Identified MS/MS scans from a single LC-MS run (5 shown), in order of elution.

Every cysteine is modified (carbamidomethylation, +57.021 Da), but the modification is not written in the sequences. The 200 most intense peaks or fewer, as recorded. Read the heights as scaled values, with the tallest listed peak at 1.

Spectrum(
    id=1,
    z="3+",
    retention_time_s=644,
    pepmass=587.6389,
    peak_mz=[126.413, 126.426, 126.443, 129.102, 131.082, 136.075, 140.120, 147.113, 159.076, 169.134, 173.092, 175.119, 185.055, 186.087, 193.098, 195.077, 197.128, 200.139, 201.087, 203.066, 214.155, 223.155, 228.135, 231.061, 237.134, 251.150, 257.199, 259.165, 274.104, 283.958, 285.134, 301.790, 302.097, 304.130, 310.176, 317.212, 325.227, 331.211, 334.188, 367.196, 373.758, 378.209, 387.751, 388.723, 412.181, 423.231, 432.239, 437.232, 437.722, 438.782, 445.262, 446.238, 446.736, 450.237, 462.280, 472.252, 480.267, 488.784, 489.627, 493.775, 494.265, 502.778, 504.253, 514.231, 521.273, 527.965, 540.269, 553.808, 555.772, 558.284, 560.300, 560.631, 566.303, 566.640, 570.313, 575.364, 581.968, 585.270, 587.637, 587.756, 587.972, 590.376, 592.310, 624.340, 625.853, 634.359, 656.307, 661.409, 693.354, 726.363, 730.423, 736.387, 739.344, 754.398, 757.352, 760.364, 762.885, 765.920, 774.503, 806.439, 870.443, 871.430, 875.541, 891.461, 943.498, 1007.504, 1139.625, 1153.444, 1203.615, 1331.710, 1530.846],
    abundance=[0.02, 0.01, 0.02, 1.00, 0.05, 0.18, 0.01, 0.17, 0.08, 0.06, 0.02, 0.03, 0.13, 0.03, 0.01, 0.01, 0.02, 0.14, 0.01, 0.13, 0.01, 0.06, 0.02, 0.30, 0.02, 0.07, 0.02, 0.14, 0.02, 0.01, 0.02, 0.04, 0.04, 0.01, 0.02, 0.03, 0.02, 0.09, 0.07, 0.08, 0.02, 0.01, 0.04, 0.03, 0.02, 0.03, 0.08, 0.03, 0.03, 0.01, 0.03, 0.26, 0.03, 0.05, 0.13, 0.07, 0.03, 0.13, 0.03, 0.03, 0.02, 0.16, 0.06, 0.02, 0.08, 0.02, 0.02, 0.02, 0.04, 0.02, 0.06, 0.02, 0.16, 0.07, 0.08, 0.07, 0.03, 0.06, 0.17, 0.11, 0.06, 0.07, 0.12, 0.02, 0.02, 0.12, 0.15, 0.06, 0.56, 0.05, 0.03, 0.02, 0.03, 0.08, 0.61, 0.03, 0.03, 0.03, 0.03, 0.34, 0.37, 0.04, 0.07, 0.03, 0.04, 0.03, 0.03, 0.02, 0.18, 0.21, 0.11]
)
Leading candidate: DDAKKPVHLTAAM(ox)GYK
How sure: 0.99
Next best: nothing close
PTMs: oxidation on M13
Protein match: Large ribosomal subunit protein uL3 (SMACR_04198, A0A8S8ZHN6)
Observed mass: 1759.895 Da
Peaks accounted for: 129.102 [y(1)-H2O] | 136.075 [immonium Y] | 147.113 [y(1)] | 169.134 [int. PV-CO] | 173.092 [int. TA] | 197.128 [int. PV] | 200.139 [int. AK] | 203.066 [a(2)] | 223.155 [int. HL-CO] | 231.061 [b(2)] | 237.134 [int. VH] | 251.150 [int. HL] | 274.104 [a(3)] | 302.097 [b(3)] | 310.176 [y(2)] | 334.188 [int. PVH] | 367.196 [y(3)] | 412.181 [b(4)-H2O] | 423.231 [int. HLTA] | 437.232 [b(8)-H2O++] | 437.722 [b(8)-NH3++] | 446.238 [b(8)++] | 446.736 [b(8)++ isotope] | 450.237 [y(4)-CH4SO] | 462.280 [int. KPVH] | 472.252 [y(9)-CH4SO++] | 493.775 [b(9)-H2O++] | 494.265 [b(9)-NH3++] | 502.778 [b(9)++] | 504.253 [y(9)++] | 514.231 [y(4)] | 521.273 [y(5)-CH4SO] | 540.269 [b(5)-H2O] | 558.284 [b(5)] | 566.303 [p-CH4SO+++] | 566.640 [p-CH4SO+++ isotope] | 581.968 [p-NH3+++] | 585.270 [y(5)] | 587.637 [p+++] | 587.972 [p+++ isotope] | 592.310 [y(6)-CH4SO] | 624.340 [b(12)++] | 656.307 [y(6)] | 693.354 [y(7)-CH4SO] | 726.363 [b(14)++] | 736.387 [b(7)-H2O] | 739.344 [y(7)-H2O] | 754.398 [b(7)] | 757.352 [y(7)] | 765.920 [y(14)++] | 806.439 [y(8)-CH4SO] | 870.443 [y(8)] | 891.461 [b(8)] | 943.498 [y(9)-CH4SO] | 1007.504 [y(9)] | 1139.625 [y(11)-CH4SO] | 1203.615 [y(11)] | 1331.710 [y(12)] | 1530.846 [y(14)]

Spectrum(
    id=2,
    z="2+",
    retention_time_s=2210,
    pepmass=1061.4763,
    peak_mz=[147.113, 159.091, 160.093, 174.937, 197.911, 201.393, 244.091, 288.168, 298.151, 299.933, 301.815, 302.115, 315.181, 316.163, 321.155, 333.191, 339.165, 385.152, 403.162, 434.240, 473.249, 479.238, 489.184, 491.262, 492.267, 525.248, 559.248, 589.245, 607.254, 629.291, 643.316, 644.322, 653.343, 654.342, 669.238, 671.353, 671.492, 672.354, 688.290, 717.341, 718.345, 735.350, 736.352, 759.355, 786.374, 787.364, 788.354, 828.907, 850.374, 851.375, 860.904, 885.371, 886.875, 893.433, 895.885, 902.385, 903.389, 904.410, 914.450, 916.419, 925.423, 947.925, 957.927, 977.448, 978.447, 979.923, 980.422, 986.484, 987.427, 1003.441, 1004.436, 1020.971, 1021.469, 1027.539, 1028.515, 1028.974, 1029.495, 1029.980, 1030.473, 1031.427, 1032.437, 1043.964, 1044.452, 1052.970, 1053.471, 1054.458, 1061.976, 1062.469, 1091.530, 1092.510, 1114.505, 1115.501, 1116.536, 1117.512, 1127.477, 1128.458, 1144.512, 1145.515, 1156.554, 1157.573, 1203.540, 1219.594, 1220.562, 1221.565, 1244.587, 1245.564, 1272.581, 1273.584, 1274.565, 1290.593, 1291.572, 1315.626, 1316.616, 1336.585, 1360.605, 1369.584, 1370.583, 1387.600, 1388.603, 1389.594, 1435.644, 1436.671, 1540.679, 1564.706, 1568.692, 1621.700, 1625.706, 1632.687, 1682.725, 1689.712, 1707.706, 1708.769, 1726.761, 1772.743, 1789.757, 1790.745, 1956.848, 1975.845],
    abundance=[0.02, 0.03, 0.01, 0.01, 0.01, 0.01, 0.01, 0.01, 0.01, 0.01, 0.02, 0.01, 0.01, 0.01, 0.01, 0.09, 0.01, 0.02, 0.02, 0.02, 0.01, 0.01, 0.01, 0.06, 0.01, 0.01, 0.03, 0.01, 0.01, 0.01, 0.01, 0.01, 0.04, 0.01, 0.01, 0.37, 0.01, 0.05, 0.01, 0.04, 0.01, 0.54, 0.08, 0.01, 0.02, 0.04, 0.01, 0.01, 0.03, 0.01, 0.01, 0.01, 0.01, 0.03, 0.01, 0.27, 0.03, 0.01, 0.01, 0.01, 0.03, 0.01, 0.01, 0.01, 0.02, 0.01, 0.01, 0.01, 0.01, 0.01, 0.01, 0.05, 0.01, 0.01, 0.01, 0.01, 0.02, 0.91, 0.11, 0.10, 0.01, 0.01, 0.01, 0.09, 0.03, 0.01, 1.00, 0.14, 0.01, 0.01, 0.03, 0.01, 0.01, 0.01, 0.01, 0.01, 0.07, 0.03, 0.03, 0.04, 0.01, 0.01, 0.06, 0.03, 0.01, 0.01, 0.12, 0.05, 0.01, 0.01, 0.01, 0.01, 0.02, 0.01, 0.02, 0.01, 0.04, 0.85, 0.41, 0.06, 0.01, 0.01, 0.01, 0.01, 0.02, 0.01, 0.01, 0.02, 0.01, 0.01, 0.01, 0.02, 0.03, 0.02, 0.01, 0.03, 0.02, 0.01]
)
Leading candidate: SGEEREVDEIQDPM(ox)GTWK
How sure: 0.99
Next best: nothing close
PTMs: oxidation on M14
Protein match: 5-oxoprolinase (SMACR_03136, A0A8S8ZXX1)
Observed mass: 2120.938 Da
Peaks accounted for: 147.113 [y(1)] | 159.091 [immonium W] | 160.093 [immonium W isotope] | 244.091 [int. QD] | 302.115 [int. PM(ox)G] | 315.181 [y(2)-H2O] | 316.163 [y(2)-NH3] | 333.191 [y(2)] | 403.162 [int. PM(ox)GT] | 434.240 [y(3)] | 473.249 [y(4)-H2O] | 491.262 [y(4)] | 492.267 [y(4) isotope] | 559.248 [b(5)] | 589.245 [int. PM(ox)GTW] | 671.353 [y(6)-CH4SO] | 672.354 [y(6)-CH4SO isotope] | 688.290 [b(6)] | 717.341 [y(6)-H2O] | 718.345 [y(6)-H2O isotope] | 735.350 [y(6)] | 736.352 [y(6) isotope] | 786.374 [y(7)-CH4SO] | 787.364 [b(7)] | 850.374 [y(7)] | 851.375 [y(7) isotope] | 886.875 [b(16)-NH3++] | 902.385 [b(8)] | 903.389 [b(8) isotope] | 916.419 [y(15)-NH3++] | 1031.427 [b(9)] | 1032.437 [b(9) isotope] | 1052.970 [p-NH3++] | 1053.471 [p-NH3++ isotope] | 1127.477 [b(10)-NH3] | 1144.512 [b(10)] | 1145.515 [b(10) isotope] | 1203.540 [y(10)-NH3] | 1220.562 [y(10)] | 1221.565 [y(10) isotope] | 1272.581 [b(11)] | 1273.584 [b(11) isotope] | 1369.584 [b(12)-H2O] | 1370.583 [b(12)-NH3] | 1387.600 [b(12)] | 1388.603 [b(12) isotope] | 1389.594 [b(12) 2nd isotope] | 1772.743 [b(16)-NH3] | 1789.757 [b(16)] | 1975.845 [b(17)]

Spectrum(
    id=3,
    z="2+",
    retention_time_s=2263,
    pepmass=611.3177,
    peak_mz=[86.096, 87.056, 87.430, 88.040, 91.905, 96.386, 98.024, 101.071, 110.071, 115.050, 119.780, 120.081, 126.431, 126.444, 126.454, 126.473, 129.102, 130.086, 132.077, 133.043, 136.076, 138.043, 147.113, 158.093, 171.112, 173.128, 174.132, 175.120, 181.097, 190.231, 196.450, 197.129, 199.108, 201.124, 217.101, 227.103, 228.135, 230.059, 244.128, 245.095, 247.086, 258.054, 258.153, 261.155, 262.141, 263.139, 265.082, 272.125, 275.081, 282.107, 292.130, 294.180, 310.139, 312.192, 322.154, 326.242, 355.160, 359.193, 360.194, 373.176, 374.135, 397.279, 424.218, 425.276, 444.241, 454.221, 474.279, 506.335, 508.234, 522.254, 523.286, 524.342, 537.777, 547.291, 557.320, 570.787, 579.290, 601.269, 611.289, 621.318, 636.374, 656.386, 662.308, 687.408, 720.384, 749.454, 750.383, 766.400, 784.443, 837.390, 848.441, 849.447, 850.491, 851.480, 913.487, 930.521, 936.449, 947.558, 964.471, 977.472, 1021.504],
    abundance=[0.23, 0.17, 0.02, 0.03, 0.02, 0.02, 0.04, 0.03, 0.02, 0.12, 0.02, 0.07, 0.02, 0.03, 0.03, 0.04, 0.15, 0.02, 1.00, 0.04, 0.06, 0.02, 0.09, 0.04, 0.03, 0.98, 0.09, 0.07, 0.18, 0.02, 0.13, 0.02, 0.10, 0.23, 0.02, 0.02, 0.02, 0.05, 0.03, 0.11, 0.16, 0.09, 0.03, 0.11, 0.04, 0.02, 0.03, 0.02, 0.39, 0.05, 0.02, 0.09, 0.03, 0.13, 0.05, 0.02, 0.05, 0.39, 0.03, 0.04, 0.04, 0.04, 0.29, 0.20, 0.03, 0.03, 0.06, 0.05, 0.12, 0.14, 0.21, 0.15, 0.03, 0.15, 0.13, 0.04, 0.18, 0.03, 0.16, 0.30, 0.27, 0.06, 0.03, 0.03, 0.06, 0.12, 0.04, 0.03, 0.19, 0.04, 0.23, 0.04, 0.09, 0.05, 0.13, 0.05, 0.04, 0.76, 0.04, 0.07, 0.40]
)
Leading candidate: NCPTILVYNK
How sure: 0.99
Next best: nothing close
PTMs: only the fixed ones
Protein match: Phosducin domain-containing protein (SMACR_01301, A0A8S8ZZS1)
Observed mass: 1220.621 Da
Peaks accounted for: 86.096 [immonium L/I] | 87.056 [a(1)] | 129.102 [y(1)-H2O] | 130.086 [y(1)-NH3] | 133.043 [immonium C(cam)] | 136.076 [immonium Y] | 147.113 [y(1)] | 244.128 [y(2)-NH3] | 247.086 [a(2)] | 258.054 [b(2)-NH3] | 261.155 [y(2)] | 275.081 [b(2)] | 294.180 [int. PTI-H2O] | 312.192 [int. PTI] | 326.242 [int. ILV] | 424.218 [y(3)] | 425.276 [int. PTIL] | 474.279 [y(8)++] | 523.286 [y(4)] | 524.342 [int. PTILV] | 636.374 [y(5)] | 687.408 [int. PTILVY] | 749.454 [y(6)] | 850.491 [y(7)] | 930.521 [y(8)-NH3] | 947.558 [y(8)]
Apparently also in the isolation window: M(ox)PEQVLWM(ox)R (2+), giving 175.120 [y(1)] | 245.095 [b(2)] | 322.154 [y(2)] | 374.135 [b(3)] | 508.234 [y(3)] | 621.318 [y(4)] | 720.384 [y(5)] | 848.441 [y(6)]

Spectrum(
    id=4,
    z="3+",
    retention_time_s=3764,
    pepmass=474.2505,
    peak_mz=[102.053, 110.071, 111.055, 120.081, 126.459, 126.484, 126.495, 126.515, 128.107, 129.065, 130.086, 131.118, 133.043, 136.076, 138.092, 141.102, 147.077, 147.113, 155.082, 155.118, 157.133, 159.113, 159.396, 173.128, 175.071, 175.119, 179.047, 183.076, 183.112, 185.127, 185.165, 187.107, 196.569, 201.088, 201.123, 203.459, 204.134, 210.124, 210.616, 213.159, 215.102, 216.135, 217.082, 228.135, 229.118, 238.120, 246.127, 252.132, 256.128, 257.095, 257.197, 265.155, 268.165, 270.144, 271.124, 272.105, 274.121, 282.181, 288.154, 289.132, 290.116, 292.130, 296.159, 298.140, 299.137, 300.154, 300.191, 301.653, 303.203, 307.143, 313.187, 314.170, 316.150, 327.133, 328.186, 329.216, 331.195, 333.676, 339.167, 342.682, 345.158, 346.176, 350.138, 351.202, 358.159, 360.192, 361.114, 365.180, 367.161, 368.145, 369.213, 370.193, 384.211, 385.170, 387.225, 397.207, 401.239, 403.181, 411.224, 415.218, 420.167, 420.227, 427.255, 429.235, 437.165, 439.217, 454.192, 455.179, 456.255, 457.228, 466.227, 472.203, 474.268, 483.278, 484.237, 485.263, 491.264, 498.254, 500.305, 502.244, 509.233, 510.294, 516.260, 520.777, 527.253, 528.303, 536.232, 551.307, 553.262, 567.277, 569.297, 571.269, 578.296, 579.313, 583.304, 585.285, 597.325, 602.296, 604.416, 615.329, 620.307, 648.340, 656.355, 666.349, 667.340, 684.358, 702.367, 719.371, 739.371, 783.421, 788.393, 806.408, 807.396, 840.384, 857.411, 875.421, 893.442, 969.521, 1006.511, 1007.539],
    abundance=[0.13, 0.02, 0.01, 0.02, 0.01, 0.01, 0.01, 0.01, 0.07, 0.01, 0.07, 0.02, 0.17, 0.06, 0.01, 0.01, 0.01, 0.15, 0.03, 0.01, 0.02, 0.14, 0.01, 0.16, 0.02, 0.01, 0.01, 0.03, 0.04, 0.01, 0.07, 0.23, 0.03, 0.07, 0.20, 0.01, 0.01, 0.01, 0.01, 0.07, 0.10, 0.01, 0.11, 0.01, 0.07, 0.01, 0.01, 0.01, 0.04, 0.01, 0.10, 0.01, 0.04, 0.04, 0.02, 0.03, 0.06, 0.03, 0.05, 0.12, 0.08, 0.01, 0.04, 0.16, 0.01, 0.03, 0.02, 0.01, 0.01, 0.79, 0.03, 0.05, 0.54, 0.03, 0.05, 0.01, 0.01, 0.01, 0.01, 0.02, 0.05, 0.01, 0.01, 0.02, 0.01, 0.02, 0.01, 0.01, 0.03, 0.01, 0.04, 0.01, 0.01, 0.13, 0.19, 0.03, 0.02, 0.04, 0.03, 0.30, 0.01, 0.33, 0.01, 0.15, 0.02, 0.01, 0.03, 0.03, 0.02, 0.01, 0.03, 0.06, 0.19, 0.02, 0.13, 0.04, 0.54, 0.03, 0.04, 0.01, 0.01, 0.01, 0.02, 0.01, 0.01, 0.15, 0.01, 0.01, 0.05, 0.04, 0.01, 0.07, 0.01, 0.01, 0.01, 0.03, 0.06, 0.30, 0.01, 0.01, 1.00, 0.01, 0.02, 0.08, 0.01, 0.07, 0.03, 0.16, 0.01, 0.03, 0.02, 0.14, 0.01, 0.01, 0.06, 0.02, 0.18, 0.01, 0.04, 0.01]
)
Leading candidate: VTDVLSSVEALCK
How sure: 0.99
Next best: nothing close
PTMs: only the fixed ones
Protein match: CFEM domain-containing protein (SMACR_08019, A0A8S8ZT60)
Observed mass: 1419.730 Da
Peaks accounted for: 102.053 [immonium E] | 130.086 [y(1)-NH3] | 133.043 [immonium C(cam)] | 147.077 [int. SS-CO] | 147.113 [y(1)] | 157.133 [int. AL-CO] | 159.113 [int. SV-CO] | 173.128 [a(2)] | 175.071 [int. SS] | 183.076 [int. EA-H2O] | 183.112 [b(2)-H2O] | 185.127 [int. AL] | 185.165 [int. VL-CO] | 187.107 [int. SV] | 201.088 [int. EA] | 201.123 [b(2)] | 210.616 [y(3)++] | 213.159 [int. VL] | 215.102 [int. DV] | 217.082 [int. TD] | 229.118 [int. VE] | 246.127 [int. LC-CO] | 274.121 [int. LC] | 282.181 [int. VLS-H2O] | 288.154 [a(3)] | 289.132 [y(2)-H2O] | 290.116 [y(2)-NH3] | 296.159 [int. EAL-H2O] | 298.140 [b(3)-H2O] | 300.154 [int. VEA] | 300.191 [int. VLS] | 301.653 [y(5)-H2O++] | 307.143 [y(2)] | 314.170 [int. EAL] | 316.150 [b(3)] | 328.186 [int. DVL] | 345.158 [int. ALC] | 360.192 [y(6)++] | 387.225 [a(4)] | 397.207 [b(4)-H2O] | 403.181 [int. SSVE] | 415.218 [b(4)] | 420.227 [y(3)] | 429.235 [int. TDVL] | 491.264 [y(4)] | 500.305 [a(5)] | 510.294 [b(5)-H2O] | 528.303 [b(5)] | 597.325 [b(6)-H2O] | 602.296 [y(5)-H2O] | 615.329 [b(6)] | 620.307 [y(5)] | 684.358 [b(7)-H2O] | 702.367 [b(7)] | 719.371 [y(6)] | 783.421 [b(8)-H2O] | 788.393 [y(7)-H2O] | 806.408 [y(7)] | 875.421 [y(8)-H2O] | 893.442 [y(8)]

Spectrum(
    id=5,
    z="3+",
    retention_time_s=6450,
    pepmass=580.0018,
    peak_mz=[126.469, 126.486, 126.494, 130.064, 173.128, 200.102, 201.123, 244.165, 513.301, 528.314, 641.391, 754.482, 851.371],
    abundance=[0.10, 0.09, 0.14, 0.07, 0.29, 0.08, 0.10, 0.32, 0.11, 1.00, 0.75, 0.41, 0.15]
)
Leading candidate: TVAQLWADVILGLNPK
How sure: 0.90
Next best: nothing close
PTMs: none
Protein match: Alpha-aminoadipate reductase (SMACR_01210, A0A8S8ZNX2)
Observed mass: 1736.984 Da
Peaks accounted for: 173.128 [a(2)] | 200.102 [int. AQ] | 201.123 [b(2)] | 244.165 [y(2)] | 513.301 [b(5)] | 528.314 [y(5)] | 641.391 [y(6)] | 754.482 [y(7)]

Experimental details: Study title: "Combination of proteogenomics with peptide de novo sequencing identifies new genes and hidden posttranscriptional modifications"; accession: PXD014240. The sample was taken from Sordaria macrospora. Enzyme: trypsin.